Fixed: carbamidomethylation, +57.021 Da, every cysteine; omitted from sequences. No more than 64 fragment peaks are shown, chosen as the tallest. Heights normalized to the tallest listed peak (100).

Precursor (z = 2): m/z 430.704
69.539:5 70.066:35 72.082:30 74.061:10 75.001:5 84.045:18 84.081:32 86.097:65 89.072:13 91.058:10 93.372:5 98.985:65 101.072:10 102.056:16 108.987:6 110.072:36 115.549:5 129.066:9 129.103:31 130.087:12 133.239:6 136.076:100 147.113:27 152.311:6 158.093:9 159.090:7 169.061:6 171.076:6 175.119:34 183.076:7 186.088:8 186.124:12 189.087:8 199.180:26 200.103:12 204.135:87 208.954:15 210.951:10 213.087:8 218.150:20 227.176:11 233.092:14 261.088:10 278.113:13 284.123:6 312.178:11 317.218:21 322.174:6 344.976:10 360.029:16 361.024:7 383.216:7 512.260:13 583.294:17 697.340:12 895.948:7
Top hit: YNAEAHR (99%)
Elemental formula: C36H53N13O12
Monoisotopic mass: 859.3937 Da
Explained intensity: 29%
Bond coverage: 6 of 6
Cleavage: one end was not made by the enzyme
Order taken from the database: none
Peak labels: y1 at 175.119, y2 at 312.178, y3 at 383.216, y4 at 512.260, y5 at 583.294, y6 at 697.340, b2 at 278.113, y1-NH3 at 158.093, b2-NH3 at 261.088, immonium E-H2O at 84.045, immonium E at 102.056, immonium H at 110.072, immonium Y at 136.076

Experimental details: Proteolysis was carried out with trypsin. The method of fragmentation was HCD.